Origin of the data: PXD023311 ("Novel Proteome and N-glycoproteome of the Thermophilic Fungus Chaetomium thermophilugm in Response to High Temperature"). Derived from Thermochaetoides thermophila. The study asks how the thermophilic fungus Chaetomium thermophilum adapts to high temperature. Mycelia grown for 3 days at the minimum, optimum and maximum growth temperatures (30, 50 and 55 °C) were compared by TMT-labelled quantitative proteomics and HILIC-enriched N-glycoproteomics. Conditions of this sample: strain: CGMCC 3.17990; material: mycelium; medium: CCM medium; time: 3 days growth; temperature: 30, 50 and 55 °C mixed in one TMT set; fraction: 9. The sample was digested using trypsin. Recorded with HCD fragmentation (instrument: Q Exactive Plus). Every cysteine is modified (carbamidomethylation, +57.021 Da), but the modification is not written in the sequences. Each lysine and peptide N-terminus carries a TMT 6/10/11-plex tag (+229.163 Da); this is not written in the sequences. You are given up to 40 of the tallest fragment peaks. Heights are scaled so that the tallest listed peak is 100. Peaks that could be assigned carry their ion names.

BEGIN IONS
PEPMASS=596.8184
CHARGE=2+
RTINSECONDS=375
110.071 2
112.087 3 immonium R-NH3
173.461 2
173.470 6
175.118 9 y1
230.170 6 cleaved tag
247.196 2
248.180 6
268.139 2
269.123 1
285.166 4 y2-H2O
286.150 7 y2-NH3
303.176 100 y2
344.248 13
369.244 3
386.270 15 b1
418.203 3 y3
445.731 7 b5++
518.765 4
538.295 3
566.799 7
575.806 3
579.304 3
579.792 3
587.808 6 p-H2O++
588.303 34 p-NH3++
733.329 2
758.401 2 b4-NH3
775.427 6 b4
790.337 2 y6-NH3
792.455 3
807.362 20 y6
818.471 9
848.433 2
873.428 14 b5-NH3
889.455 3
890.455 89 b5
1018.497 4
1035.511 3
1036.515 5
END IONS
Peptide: RPYEDQR
Certainty: fairly high
Modifications: only the fixed ones
Calculated monoisotopic mass: 1191.6199 Da
Error: +1.9 ppm
Matched intensity: 78%
Order not fixed by the main ion series: P2-E4